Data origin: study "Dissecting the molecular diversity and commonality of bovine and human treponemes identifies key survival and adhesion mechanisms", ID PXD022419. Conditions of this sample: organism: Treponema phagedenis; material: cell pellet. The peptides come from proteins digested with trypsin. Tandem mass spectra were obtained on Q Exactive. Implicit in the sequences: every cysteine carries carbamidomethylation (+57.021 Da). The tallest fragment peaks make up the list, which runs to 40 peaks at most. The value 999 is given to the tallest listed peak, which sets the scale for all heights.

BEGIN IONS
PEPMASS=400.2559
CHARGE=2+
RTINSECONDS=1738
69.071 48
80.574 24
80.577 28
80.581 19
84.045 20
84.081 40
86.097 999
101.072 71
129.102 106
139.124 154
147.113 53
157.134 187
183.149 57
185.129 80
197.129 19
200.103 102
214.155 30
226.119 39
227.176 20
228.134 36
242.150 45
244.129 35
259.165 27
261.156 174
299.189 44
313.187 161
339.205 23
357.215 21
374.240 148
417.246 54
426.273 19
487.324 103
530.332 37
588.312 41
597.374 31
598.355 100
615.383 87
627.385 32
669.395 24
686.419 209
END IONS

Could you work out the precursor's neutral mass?
That works out to 798.497 Da: (m/z − 1.00728) × 2.

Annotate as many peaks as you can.
m/z 147.113: y1
m/z 261.156: y2
m/z 374.240: y3
m/z 487.324: y4
m/z 615.383: y5
m/z 686.419: y6
m/z 185.129: b2
m/z 313.187: b3
m/z 426.273: b4
m/z 129.102: y1-H2O
m/z 244.129: y2-NH3
m/z 357.215: y3-NH3
m/z 598.355: y5-NH3
m/z 669.395: y6-NH3
m/z 157.134: a2
m/z 200.103: int(AQ)
m/z 214.155: int(QI-CO)
m/z 227.176: int(IL)
m/z 228.134: int(LN)
m/z 242.150: int(QI)
m/z 84.045: imm(Q-NH3)
m/z 84.081: imm(K-NH3)
m/z 86.097: imm(L/I)
m/z 101.072: imm(Q)

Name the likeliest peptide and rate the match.
IAQILNK
Match confidence: 0.99
Could also be: none

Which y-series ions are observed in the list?
y1, y2, y3, y4, y5 and y6.

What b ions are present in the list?
b2, b3 and b4.

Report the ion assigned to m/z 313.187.
You are looking at b3 at m/z 313.187, which corresponds to the first 3 residues (IAQ), charge 1+.

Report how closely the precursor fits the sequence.
The m/z calculates to 400.2554, so the error is +1.1 ppm.